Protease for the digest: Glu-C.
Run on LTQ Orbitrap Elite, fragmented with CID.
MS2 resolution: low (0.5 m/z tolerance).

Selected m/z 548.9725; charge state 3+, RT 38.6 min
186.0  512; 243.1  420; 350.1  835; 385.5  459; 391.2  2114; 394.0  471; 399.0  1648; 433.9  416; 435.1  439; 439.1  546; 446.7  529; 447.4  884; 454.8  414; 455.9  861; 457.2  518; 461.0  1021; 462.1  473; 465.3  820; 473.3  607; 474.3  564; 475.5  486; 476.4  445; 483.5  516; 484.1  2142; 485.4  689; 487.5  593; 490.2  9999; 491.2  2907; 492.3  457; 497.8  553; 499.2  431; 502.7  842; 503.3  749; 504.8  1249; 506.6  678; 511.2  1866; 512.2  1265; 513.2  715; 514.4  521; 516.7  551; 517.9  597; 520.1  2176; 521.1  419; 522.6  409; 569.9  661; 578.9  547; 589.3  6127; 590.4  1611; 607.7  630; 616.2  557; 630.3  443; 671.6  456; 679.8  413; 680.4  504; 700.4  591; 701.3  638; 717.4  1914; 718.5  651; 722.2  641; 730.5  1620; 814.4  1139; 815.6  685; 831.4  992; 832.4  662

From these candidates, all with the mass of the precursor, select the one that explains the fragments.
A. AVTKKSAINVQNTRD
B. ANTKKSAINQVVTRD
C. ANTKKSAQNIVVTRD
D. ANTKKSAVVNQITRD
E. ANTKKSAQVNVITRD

Selected: B, ANTKKSAINQVVTRD. Matched b and y ions: 4 for A, 13 for B, 10 for C, 8 for D and 9 for E.

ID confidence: 0.99
Peaks accounted for:
186.0,b2
391.2,y3
399.0,b8-H2O++
455.9,b9-H2O++
490.2,y4
491.2,y4 isotope
504.8,b14+++
589.3,y5
590.4,y5 isotope
630.3,b6
701.3,b7
717.4,y6
718.5,y6 isotope
730.5,y13++
814.4,b8 or y7-NH3
831.4,y7
832.4,y7 isotope